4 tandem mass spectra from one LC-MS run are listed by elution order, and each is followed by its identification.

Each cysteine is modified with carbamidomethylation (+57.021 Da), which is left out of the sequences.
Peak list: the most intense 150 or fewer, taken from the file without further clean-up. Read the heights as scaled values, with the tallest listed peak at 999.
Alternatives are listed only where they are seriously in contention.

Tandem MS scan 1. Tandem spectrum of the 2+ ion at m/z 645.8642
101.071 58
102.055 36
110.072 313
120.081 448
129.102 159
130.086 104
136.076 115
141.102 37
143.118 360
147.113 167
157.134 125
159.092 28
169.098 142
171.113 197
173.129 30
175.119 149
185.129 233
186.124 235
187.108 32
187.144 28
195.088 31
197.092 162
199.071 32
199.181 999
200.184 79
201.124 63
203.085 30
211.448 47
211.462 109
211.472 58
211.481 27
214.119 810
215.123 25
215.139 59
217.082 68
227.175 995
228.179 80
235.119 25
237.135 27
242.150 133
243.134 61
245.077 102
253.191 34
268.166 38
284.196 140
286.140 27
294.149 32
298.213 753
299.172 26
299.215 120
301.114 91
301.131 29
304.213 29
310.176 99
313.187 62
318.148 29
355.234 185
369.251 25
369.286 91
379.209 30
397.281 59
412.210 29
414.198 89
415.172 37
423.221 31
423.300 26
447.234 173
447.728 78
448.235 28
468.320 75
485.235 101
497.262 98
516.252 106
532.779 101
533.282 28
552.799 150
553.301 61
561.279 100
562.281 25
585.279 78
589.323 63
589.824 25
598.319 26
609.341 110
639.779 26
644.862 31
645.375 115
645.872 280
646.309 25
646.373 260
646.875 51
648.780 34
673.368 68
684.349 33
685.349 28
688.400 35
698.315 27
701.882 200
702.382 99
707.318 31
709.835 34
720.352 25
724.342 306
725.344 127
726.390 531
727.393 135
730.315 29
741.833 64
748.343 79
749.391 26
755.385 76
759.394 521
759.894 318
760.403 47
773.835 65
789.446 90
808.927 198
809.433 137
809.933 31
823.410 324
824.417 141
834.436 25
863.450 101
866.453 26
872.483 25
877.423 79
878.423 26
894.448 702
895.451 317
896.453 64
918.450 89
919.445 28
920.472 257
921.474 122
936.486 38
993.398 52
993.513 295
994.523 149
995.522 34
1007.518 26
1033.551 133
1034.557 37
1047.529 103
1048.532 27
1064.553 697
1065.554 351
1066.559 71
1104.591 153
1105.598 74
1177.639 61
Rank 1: ILAVAVYNHYK (almost certain, 99%)
Fragment annotation: immonium H = 110.072; y1-H2O = 129.102; y1-NH3 = 130.086; immonium Y = 136.076; int AV-CO = 143.118; y1 = 147.113; int LA-CO = 157.134; int AV = 171.113; int LA = 185.129; a2 = 199.181; a2 isotope = 200.184; b2 = 227.175; b2 isotope = 228.179; int AVA = 242.150; int LAV = 284.196; b3 = 298.213; b3 isotope = 299.215; int HY = 301.131; y2 = 310.176; int LAVA = 355.234; a4 = 369.286; b4 = 397.281; y6^2+ = 412.210; int YNH = 415.172; y3 = 447.234; y7^2+ = 447.728; y3 isotope = 448.235; b5 = 468.320; y8^2+ = 497.262; y9^2+ = 532.779; y9^2+ isotope = 533.282; y4 = 561.279; y4 isotope = 562.281; y10^2+ = 589.323; y10^2+ isotope = 589.824; y5-NH3 = 707.318; y5 = 724.342; y5 isotope = 725.344; y6 = 823.410; y6 isotope = 824.417; y7-NH3 = 877.423; y7-NH3 isotope = 878.423; y7 = 894.448; y7 isotope = 895.451; y7 2nd isotope = 896.453; y8 = 993.513; y8 isotope = 994.523; y8 2nd isotope = 995.522; y9-NH3 = 1047.529; y9-NH3 isotope = 1048.532; y9 = 1064.553; y9 isotope = 1065.554; y9 2nd isotope = 1066.559; y10 = 1177.639
Looks chimeric with: ADVAM(ox)TGEITLR, 2+, precursor 646.83. Ions: y1 = 175.119; b3 = 286.140; y6 = 688.400; y7 = 789.446; y8 = 936.486; y9 = 1007.518

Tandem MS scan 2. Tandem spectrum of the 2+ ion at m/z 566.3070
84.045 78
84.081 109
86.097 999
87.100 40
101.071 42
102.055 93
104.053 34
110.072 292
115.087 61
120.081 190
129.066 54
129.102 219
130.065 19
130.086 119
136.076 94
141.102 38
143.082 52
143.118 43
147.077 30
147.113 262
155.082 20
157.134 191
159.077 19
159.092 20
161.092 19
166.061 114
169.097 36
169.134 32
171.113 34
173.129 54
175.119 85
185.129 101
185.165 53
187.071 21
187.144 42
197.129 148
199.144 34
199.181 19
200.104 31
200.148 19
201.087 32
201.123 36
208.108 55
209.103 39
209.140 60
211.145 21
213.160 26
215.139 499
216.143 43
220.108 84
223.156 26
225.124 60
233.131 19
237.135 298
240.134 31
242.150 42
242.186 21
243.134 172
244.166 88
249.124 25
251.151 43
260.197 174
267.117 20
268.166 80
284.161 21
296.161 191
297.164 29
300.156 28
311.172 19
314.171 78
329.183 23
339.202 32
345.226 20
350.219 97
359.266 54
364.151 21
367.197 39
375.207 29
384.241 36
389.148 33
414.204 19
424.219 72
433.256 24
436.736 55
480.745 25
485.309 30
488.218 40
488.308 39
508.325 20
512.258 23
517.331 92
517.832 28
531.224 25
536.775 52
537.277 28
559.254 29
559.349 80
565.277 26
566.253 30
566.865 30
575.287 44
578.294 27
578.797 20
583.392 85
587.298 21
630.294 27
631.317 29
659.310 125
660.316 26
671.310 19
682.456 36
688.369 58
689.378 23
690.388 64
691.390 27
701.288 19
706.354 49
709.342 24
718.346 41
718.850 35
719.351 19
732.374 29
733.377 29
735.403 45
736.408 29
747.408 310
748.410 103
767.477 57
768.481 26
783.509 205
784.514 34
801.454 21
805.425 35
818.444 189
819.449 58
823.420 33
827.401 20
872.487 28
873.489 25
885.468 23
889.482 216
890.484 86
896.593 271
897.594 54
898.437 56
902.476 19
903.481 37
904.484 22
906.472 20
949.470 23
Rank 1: ELAAGMAEVIK (almost certain, 99%)
Fragment annotation: immonium E-H2O = 84.045; immonium K-NH3 = 84.081; immonium L/I = 86.097; immonium L/I isotope = 87.100; int AG-CO = 101.071; a1 = 102.055; immonium M = 104.053; int AA-CO = 115.087; int AG = 129.066; y1-H2O = 129.102; y1-NH3 = 130.086; int AA = 143.082; y1 = 147.113; int LA-CO = 157.134; int LA = 185.129; int VI-CO = 185.165; int AAG = 200.104; int AE = 201.087; int VI = 213.160; a2 = 215.139; a2 isotope = 216.143; b2-H2O = 225.124; y2-H2O = 242.186; b2 = 243.134; y2 = 260.197; b3-H2O = 296.161; b3-H2O isotope = 297.164; int AEV = 300.156; b3 = 314.171; y3 = 359.266; b4-H2O = 367.197; int GMAE = 389.148; b5-H2O = 424.219; y9-NH3^2+ = 436.736; y4 = 488.308; y5 = 559.349; y6 = 690.388; y6 isotope = 691.390; y7 = 747.408; y7 isotope = 748.410; y8 = 818.444; y8 isotope = 819.449; y9 = 889.482; y9 isotope = 890.484

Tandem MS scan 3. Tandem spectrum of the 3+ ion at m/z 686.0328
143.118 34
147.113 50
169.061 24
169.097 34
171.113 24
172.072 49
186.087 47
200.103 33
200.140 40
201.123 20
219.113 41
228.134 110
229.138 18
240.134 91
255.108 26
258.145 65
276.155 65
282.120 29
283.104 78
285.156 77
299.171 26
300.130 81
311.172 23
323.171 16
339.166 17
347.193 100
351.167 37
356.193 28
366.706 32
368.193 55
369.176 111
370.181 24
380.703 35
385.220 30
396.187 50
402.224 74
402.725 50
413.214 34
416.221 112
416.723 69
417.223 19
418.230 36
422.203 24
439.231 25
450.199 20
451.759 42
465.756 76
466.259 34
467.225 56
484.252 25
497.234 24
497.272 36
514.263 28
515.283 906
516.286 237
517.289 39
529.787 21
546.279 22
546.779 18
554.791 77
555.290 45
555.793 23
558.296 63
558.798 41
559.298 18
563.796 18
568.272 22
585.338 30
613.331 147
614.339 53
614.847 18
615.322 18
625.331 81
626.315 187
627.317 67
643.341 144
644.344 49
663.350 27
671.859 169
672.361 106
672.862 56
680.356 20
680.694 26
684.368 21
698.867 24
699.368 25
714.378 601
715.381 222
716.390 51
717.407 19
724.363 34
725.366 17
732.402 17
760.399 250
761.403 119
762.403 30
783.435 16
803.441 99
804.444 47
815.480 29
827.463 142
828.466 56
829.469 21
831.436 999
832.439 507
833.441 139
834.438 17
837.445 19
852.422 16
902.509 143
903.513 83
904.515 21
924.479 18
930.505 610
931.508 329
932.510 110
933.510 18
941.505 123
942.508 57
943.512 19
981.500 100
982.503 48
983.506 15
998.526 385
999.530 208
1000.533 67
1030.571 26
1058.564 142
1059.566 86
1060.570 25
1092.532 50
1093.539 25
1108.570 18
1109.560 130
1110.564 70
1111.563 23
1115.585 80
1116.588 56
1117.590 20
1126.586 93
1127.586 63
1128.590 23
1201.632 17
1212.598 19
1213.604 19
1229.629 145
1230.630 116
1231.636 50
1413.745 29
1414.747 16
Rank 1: DLREVFAVQGNLAQPAAEK (almost certain, 99%)
Fragment annotation: int AV-CO = 143.118; y1 = 147.113; int PA = 169.097; int AV = 171.113; int GN = 172.072; int QG = 186.087; int AQ = 200.103; int VQ-CO = 200.140; a2 = 201.123; int FA = 219.113; int VQ = 228.134; int VQ isotope = 229.138; int PAA = 240.134; y5^2+ = 258.145; y2 = 276.155; int VQG = 285.156; int AVQ = 299.171; int QGN = 300.130; y3 = 347.193; int AVQG = 356.193; b3-NH3 = 368.193; int PAAE = 369.176; int PAAE isotope = 370.181; b6^2+ = 380.703; b3 = 385.220; int QGNL = 413.214; b7^2+ = 416.221; b7^2+ isotope = 416.723; b7^2+ 2nd isotope = 417.223; y4 = 418.230; b8^2+ = 465.756; b8^2+ isotope = 466.259; b4-NH3 = 497.234; y5-H2O = 497.272; b4 = 514.263; y5 = 515.283; y5 isotope = 516.286; y5 2nd isotope = 517.289; b9^2+ = 529.787; y11-H2O^2+ = 554.791; y11-H2O^2+ isotope = 555.290; y11-H2O^2+ 2nd isotope = 555.793; b10^2+ = 558.296; b10^2+ isotope = 558.798; b10^2+ 2nd isotope = 559.298; y11^2+ = 563.796; a5 = 585.338; b5 = 613.331; b5 isotope = 614.339; b11^2+ = 615.322; y6-H2O = 625.331; y6-NH3 = 626.315; y6-NH3 isotope = 627.317; y6 = 643.341; y6 isotope = 644.344; b12-NH3^2+ = 663.350; b12^2+ = 671.859; b12^2+ isotope = 672.361; b12^2+ 2nd isotope = 672.862; precursor-NH3^3+ = 680.356; precursor-NH3^3+ isotope = 680.694; b13-NH3^2+ = 698.867; b13-NH3^2+ isotope = 699.368; y7 = 714.378; y7 isotope = 715.381; y7 2nd isotope = 716.390; a6 = 732.402; b6 = 760.399; b6 isotope = 761.403; b6 2nd isotope = 762.403; a7 = 803.441; a7 isotope = 804.444; y8 = 827.463; y8 isotope = 828.466; y8 2nd isotope = 829.469; b7 = 831.436; b7 isotope = 832.439; b7 2nd isotope = 833.441; b7 3rd isotope = 834.438; a8 = 902.509; a8 isotope = 903.513; a8 2nd isotope = 904.515; y9-NH3 = 924.479; b8 = 930.505; b8 isotope = 931.508; b8 2nd isotope = 932.510; b8 3rd isotope = 933.510; y9 = 941.505; y9 isotope = 942.508; y9 2nd isotope = 943.512; y10-NH3 = 981.500; y10-NH3 isotope = 982.503; y10-NH3 2nd isotope = 983.506; y10 = 998.526; y10 isotope = 999.530; y10 2nd isotope = 1000.533; a9 = 1030.571; b9 = 1058.564; b9 isotope = 1059.566; b9 2nd isotope = 1060.570; y11-H2O = 1108.570; y11-NH3 = 1109.560; y11-NH3 isotope = 1110.564; y11-NH3 2nd isotope = 1111.563; b10 = 1115.585; b10 isotope = 1116.588; b10 2nd isotope = 1117.590; y11 = 1126.586; y11 isotope = 1127.586; y11 2nd isotope = 1128.590; a11 = 1201.632; b11-NH3 = 1212.598; b11-NH3 isotope = 1213.604; b11 = 1229.629; b11 isotope = 1230.630; b11 2nd isotope = 1231.636; b13 = 1413.745; b13 isotope = 1414.747

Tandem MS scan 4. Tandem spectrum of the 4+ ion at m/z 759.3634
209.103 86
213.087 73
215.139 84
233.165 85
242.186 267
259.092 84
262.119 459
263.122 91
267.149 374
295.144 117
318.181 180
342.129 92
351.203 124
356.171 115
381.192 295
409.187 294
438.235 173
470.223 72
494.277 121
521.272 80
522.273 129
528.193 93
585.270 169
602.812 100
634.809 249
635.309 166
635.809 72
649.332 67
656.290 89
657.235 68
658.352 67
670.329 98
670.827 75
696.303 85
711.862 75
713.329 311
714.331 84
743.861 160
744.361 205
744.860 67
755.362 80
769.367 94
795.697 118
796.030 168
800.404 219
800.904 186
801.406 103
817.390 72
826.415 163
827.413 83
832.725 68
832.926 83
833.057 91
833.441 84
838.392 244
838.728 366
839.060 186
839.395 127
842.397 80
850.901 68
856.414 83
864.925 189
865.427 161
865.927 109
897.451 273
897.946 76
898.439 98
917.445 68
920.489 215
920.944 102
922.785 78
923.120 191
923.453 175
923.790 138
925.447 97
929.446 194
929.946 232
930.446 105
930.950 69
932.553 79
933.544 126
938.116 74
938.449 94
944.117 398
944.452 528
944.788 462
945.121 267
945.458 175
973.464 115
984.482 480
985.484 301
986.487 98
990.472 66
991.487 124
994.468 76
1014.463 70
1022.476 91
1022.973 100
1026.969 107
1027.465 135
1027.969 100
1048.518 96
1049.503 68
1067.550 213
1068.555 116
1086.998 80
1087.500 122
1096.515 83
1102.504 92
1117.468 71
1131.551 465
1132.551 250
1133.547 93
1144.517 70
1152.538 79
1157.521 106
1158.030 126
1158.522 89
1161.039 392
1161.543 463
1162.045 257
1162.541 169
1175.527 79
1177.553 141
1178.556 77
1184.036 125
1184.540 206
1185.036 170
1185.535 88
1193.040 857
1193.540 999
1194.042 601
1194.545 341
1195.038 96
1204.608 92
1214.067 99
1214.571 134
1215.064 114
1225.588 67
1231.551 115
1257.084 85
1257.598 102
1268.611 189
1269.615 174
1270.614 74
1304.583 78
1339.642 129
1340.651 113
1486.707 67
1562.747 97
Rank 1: GFGFIKPDEGEEELFAHFSAIQM(ox)SGFK (almost certain, 99%)
Fragment annotation: int AH = 209.103; int PD = 213.087; int IK = 242.186; int EE = 259.092; b3 = 262.119; b3 isotope = 263.122; int GFI = 318.181; int PDE = 342.129; y3 = 351.203; int FAH = 356.171; a4 = 381.192; b4 = 409.187; y4 = 438.235; int KPDE = 470.223; a5 = 494.277; y5-CH4SO = 521.272; b5 = 522.273; int PDEGE = 528.193; y5 = 585.270; y11-CH4SO^2+ = 602.812; y11^2+ = 634.809; y11^2+ isotope = 635.309; y11^2+ 2nd isotope = 635.809; y6-CH4SO = 649.332; int PDEGEE = 657.235; y12^2+ = 670.329; y12^2+ isotope = 670.827; y6-NH3 = 696.303; y13-CH4SO^2+ = 711.862; y6 = 713.329; y6 isotope = 714.331; y13^2+ = 743.861; y13^2+ isotope = 744.361; y13^2+ 2nd isotope = 744.860; y21^3+ = 795.697; y21^3+ isotope = 796.030; y14^2+ = 800.404; y14^2+ isotope = 800.904; y14^2+ 2nd isotope = 801.406; y7 = 826.415; y7 isotope = 827.413; y15-CH4SO^2+ = 832.926; y22^3+ = 838.392; y22^3+ isotope = 838.728; y22^3+ 2nd isotope = 839.060; y22^3+ 3rd isotope = 839.395; y15-NH3^2+ = 856.414; y15^2+ = 864.925; y15^2+ isotope = 865.427; y15^2+ 2nd isotope = 865.927; y8 = 897.451; y9-CH4SO = 920.489; y16^2+ = 929.446; y16^2+ isotope = 929.946; y16^2+ 2nd isotope = 930.446; y16^2+ 3rd isotope = 930.950; y25^3+ = 944.117; y25^3+ isotope = 944.452; y25^3+ 2nd isotope = 944.788; y25^3+ 3rd isotope = 945.121; y9 = 984.482; y9 isotope = 985.484; y9 2nd isotope = 986.487; y18-CH4SO^2+ = 990.472; b9 = 991.487; y18^2+ = 1022.476; y18^2+ isotope = 1022.973; b10 = 1048.518; y10-CH4SO = 1067.550; y10-CH4SO isotope = 1068.555; y19^2+ = 1086.998; y19^2+ isotope = 1087.500; y10 = 1131.551; y10 isotope = 1132.551; y10 2nd isotope = 1133.547; y20^2+ = 1144.517; y21-CH4SO^2+ = 1161.039; y21-CH4SO^2+ isotope = 1161.543; y21-CH4SO^2+ 2nd isotope = 1162.045; y21-CH4SO^2+ 3rd isotope = 1162.541; b11 = 1177.553; b11 isotope = 1178.556; y21-H2O^2+ = 1184.036; y21-H2O^2+ isotope = 1184.540; y21-H2O^2+ 2nd isotope = 1185.036; y21-H2O^2+ 3rd isotope = 1185.535; y21^2+ = 1193.040; y21^2+ isotope = 1193.540; y21^2+ 2nd isotope = 1194.042; y21^2+ 3rd isotope = 1194.545; y11-CH4SO = 1204.608; b22^2+ = 1225.588; y22^2+ = 1257.084; y11 = 1268.611; y11 isotope = 1269.615; y11 2nd isotope = 1270.614; y12 = 1339.642; y12 isotope = 1340.651; y13 = 1486.707

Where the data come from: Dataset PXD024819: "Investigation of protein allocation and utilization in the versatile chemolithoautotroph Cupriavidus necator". The sample comes from Cupriavidus necator H16. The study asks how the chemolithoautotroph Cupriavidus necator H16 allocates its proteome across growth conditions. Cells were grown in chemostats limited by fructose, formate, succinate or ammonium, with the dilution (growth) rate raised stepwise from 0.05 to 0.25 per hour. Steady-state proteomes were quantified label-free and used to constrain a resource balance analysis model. The sample: strain: H16 (DSM 428); genome: GCA_000009285.2; material: whole cells; setting: chemostat steady state; medium: minimal medium, ammonium limitation (fructose carbon source); dilution rate: 0.25 per hour. Enzyme used for proteolysis: trypsin. The instrument was Q Exactive HF, and the fragmentation method was HCD.